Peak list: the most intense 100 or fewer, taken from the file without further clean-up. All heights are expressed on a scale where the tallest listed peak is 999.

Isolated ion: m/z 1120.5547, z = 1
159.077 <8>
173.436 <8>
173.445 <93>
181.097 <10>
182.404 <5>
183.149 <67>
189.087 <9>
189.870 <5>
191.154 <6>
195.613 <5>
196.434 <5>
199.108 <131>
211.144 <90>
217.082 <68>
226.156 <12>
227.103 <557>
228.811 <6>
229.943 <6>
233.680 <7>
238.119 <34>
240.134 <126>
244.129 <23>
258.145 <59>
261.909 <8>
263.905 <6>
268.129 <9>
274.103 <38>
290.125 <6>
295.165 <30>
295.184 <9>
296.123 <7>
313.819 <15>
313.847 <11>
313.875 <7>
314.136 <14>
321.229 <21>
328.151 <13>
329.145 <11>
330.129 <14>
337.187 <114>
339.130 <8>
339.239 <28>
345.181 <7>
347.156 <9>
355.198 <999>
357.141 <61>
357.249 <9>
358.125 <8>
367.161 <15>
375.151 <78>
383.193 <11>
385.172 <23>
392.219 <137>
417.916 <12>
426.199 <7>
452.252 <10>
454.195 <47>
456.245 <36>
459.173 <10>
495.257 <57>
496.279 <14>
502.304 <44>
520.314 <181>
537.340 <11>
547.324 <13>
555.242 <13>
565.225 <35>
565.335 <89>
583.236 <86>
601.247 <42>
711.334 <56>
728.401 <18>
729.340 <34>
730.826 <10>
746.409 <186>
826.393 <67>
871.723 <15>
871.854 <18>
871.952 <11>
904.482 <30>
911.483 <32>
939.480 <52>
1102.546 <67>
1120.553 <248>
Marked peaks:
ion	m/z
y_2 +LY	295.165
y_3 +P	392.219
y_4 +K	520.314
y_6 +PE	746.409
y_8 +GT	904.482
b_2 +SE	217.082
b_3 +G	274.103
b_4 +T	375.151
b_6 +PE	601.247
b_7 +K	729.340
b_8 +P	826.393
b_9 +L	939.480
y_4-H2O	502.304
y_6-H2O	728.401
b_5-H2O	454.195
b_6-H2O	583.236
b_7-H2O	711.334
a_2	189.087
a_4	347.156
a_9	911.483
prec-H2O	1102.546
prec	1120.553
internal TPE	328.151
internal PEK-H2O	337.187
internal KPL	339.239
internal PEK	355.198
internal EGTP	385.172
internal PEKP	452.252
internal TPEK	456.245
internal PEKPL	565.335
Leading candidate: SEGTPEKPLY
Confidence in the match: very high
Modifications: none
Elemental formula: C50H77N11O18
Calculated monoisotopic mass: 1119.5448 Da
Precursor mass error: +2.3 ppm
Intensity explained: 62%
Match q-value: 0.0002
Precursor neutral mass: 1119.547 Da

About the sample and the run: Species of origin: Homo sapiens. The workflow contained no protease digestion step. The spectra were recorded on Orbitrap Fusion.